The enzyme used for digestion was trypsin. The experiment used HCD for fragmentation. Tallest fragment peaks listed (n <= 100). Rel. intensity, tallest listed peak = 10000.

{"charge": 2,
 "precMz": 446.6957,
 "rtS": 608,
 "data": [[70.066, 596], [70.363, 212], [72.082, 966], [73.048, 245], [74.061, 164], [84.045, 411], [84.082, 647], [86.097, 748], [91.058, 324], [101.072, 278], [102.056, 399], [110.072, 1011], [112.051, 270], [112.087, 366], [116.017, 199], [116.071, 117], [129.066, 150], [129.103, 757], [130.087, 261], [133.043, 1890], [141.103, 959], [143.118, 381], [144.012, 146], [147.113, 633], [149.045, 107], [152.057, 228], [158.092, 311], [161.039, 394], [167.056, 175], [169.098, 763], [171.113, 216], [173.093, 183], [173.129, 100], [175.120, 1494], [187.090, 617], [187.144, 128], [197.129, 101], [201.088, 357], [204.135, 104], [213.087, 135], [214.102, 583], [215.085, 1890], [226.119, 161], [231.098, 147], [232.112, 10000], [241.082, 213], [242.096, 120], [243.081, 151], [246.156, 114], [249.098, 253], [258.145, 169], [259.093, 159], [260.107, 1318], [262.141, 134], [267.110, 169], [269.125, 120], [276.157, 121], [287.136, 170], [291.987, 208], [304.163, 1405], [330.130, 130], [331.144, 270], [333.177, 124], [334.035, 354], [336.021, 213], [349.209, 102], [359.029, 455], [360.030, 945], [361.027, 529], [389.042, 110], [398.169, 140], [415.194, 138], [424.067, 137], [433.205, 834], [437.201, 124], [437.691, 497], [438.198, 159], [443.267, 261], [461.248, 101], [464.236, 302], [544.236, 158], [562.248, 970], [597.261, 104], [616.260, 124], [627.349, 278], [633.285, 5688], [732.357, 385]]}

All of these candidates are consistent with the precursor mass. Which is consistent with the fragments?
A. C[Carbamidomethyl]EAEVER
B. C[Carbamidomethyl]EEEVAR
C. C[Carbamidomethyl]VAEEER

Answer: C (C[Carbamidomethyl]VAEEER). Tally of matched b and y ions: 3 for A, 3 for B and 8 for C.

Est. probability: 99%
What each peak is: immonium V 72.08 | immonium E-H2O 84.05 | immonium E 102.06 | immonium R-NH3 112.09 | a1 133.04 | int. VA-CO 143.12 | y1-NH3 158.09 | int. VA 171.11 | int. AE-CO 173.09 | y1 175.12 | int. AE 201.09 | int. EE-CO 231.10 | a2 232.11 | int. EE-H2O 241.08 | b2-H2O 242.10 | int. EE 259.09 | b2 260.11 | y2-NH3 287.14 | y2 304.16 | int. AEE 330.13 | b3 331.14 | y3-H2O 415.19 | y3 433.21 | prec-H2O²⁺ 437.69 | y4-H2O 544.24 | y4 562.25 | y5-NH3 616.26 | y5 633.29 | y6 732.36